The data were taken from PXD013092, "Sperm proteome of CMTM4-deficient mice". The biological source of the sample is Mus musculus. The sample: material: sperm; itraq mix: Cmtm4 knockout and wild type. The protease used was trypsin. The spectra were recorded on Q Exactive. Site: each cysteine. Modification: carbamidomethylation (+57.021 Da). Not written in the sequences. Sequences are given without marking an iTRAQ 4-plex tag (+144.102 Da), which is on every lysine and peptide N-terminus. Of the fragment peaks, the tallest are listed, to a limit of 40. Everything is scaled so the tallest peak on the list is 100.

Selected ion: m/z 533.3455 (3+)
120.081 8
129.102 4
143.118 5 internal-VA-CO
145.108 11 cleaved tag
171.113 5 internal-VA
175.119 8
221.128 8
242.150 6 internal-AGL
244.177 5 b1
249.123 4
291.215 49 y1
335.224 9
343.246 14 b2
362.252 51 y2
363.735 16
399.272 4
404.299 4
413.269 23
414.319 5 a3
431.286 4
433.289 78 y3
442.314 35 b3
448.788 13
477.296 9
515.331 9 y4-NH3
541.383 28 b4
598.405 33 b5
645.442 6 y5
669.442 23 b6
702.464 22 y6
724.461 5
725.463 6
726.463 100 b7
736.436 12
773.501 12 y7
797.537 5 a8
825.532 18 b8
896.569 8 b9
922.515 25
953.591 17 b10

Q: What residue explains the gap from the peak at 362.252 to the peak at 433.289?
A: For a gap of 71.037, the match is alanine (A), with residue mass 71.037.

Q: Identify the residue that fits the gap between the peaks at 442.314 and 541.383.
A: The spacing comes out at 99.069. That corresponds to valine (V), residue mass 99.068.

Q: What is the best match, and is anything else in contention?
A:
1. VVVVGAGVAGLVAAK	99%

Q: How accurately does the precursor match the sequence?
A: The calculated m/z is 533.3463, so the error is -1.5 ppm.

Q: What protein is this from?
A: L-amino-acid oxidase (Il4i1, O09046), residues 61 to 75.